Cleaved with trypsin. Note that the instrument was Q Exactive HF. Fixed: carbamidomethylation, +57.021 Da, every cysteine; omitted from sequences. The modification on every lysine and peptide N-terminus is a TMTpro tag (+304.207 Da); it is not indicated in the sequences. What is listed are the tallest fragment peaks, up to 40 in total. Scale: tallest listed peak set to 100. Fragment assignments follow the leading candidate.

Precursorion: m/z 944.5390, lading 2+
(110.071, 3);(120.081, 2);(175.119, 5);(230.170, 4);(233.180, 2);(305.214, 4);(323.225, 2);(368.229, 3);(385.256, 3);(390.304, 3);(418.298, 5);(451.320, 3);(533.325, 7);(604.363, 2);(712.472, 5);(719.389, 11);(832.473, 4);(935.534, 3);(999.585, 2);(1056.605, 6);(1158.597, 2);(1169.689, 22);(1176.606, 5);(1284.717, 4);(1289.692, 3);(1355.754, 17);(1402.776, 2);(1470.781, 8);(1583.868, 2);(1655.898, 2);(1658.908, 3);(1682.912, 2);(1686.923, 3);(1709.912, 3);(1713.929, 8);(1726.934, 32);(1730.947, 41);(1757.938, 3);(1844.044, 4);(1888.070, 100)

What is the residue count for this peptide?
Its length is 15 residues.

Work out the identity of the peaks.
175.12,y1 +R
385.26,y3 +PL
712.47,y6 +ILT
999.59,y9 +GTE
1056.61,y10 +G
1169.69,y11 +L
1284.72,y12 +D
1355.75,y13 +A
1470.78,y14 +D
418.30,b1 +L
533.33,b2 +D
604.36,b3 +A
719.39,b4 +D
832.47,b5 +L
1176.61,b9
1289.69,b10 +I
1402.78,b11 +L
368.23,y3-NH3
1158.60,b9-H2O
390.30,a1
935.53,prec-H2O^2
1888.07,prec
305.21,whole tag

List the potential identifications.
1) LDADLGGTEILTPLR: 99%

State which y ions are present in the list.
y1, y3, y6, y9, y10, y11, y12, y13 and y14.

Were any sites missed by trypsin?
None.